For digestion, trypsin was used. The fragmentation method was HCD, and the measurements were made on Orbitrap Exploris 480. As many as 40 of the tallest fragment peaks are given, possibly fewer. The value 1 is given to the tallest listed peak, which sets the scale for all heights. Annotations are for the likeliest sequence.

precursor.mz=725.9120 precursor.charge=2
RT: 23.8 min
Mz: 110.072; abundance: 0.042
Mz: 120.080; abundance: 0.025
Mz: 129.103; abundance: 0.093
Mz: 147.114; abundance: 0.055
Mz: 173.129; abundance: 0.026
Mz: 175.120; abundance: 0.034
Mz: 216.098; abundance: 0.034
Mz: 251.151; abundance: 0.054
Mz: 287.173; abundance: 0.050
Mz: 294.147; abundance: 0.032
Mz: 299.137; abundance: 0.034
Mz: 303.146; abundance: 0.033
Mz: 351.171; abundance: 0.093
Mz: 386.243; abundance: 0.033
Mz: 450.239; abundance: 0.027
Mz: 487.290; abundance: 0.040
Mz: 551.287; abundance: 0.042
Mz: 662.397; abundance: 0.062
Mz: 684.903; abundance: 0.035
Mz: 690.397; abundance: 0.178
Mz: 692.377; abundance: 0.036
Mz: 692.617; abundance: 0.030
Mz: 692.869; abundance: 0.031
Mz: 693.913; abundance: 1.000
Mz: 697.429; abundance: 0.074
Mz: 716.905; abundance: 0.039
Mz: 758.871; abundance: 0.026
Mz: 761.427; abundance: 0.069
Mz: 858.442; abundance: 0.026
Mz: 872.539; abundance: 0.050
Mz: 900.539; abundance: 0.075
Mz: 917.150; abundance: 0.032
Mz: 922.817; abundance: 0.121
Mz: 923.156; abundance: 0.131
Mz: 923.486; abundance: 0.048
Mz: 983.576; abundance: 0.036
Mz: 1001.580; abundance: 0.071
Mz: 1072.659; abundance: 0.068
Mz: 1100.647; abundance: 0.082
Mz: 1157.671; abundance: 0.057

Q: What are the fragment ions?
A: 147.114 is y1 | 294.147 is y2 | 351.171 is y3 | 450.239 is y4 | 551.287 is y5 | 761.427 is y7 | 690.397 is b6 | 900.539 is b8 | 1001.580 is b9 | 1100.647 is b10 | 1157.671 is b11 | 129.103 is y1-H2O | 287.173 is y3-CH4SO | 386.243 is y4-CH4SO | 487.290 is y5-CH4SO | 697.429 is y7-CH4SO | 303.146 is b2-NH3 | 983.576 is b9-H2O | 662.397 is a6 | 872.539 is a8 | 1072.659 is a10 | 693.913 is p-CH4SO++ | 716.905 is p-H2O++

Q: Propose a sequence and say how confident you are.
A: YRISGIPITVGM[Oxidation]K
Probability: 0.99
Competing matches: none close

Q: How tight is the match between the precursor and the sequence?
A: Calculation gives m/z 725.9080, hence an error of +5.6 ppm.